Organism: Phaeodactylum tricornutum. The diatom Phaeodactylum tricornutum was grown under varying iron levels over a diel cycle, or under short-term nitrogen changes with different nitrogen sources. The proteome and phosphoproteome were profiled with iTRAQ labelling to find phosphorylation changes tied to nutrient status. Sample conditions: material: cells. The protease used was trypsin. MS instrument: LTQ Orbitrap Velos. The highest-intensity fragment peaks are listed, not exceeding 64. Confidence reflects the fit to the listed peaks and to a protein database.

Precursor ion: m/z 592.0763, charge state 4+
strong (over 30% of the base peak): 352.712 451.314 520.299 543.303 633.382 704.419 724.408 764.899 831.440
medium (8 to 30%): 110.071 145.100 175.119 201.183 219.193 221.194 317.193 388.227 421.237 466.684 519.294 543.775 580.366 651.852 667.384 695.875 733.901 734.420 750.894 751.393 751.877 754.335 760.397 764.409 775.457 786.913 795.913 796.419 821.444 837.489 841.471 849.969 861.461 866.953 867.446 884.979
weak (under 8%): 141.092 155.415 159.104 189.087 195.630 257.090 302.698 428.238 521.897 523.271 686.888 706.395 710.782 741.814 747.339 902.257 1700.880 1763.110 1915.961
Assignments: y1 +K[+304.2054] = 451.314, y3 +SE = 667.384, y4 +G = 724.408, y5 +I = 837.489, y10 2+ = 695.875, y11 2+ +E = 760.397, y12 2+ +A = 795.913, y13 2+ +A = 831.440, y14 2+ +A = 866.953, b3 +[+304.2054]-GSA = 520.299, b4 +L = 633.382, b5 +A = 704.419, b6 +A = 775.457, b11 2+ = 651.852, b13 2+ +PE = 764.899, b14 2+ +I = 821.444, y4-H2O = 706.395, y11-H2O 2+ = 751.393, y11-NH3 2+ = 751.877, y12-H2O 2+ = 786.913, y12 2+ isotope = 796.419
Match: [+304.2054]-GSALAAAEGRNPEIGSEK[+304.2054] (99%)
PTMs: an iTRAQ 8-plex tag on the N-terminus and an iTRAQ 8-plex tag on K18
Theoretical neutral mass: 2364.2859 Da
Mass error: -4.1 ppm
Protein match: Elongation factor Tu, chloroplastic (TufA, B7GA11)
Position in protein: 203-220
Organism: Phaeodactylum tricornutum
Residues the ladder does not order: G1-A3, G9-N11, P12-E13, S16-E17